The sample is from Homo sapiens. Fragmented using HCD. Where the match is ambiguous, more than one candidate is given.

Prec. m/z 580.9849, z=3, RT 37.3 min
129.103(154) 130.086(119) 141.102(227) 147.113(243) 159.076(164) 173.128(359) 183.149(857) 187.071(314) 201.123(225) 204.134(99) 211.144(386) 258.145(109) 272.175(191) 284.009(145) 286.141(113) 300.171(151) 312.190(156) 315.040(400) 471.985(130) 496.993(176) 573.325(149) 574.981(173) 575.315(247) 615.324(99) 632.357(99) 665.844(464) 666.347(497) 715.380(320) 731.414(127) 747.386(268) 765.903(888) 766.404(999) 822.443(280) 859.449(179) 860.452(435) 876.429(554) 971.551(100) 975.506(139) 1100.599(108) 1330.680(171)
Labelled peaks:
ion	m/z
y1	147.11
y5	573.33
y8	971.55
y9	1100.60
y10(2+)	615.32
y11	1330.68
y11(2+)	665.84
y12(2+)	715.38
y13(2+)	765.90
y14(2+)	822.44
b2	211.14
b3	312.19
y1-H2O	129.10
y1-NH3	130.09
y2-H2O	258.15
a2	183.15
precursor-H2O(3+)	574.98
precursor-NH3(3+)	575.32
internal TV-CO	173.13
internal TV	201.12
y11(2+) 13C	666.35
y13(2+) 13C	766.40
Proposed peptide: PLTVTEEEIRPSLEK (firm, 99%)
Modified residues: none | Formula: C76H129N19O27 | Monoisotopic mass: 1739.9305 Da | Mass error: +1.3 ppm | Explained intensity: 64% | Backbone bonds with an ion: 9 of 14 | Source protein: Catenin alpha-3 (CTNNA3, Q9UI47) | Residues: 288-302 | Precursor neutral mass: 1739.933 Da | Order not fixed by the main ion series: E8-R10, P11-E14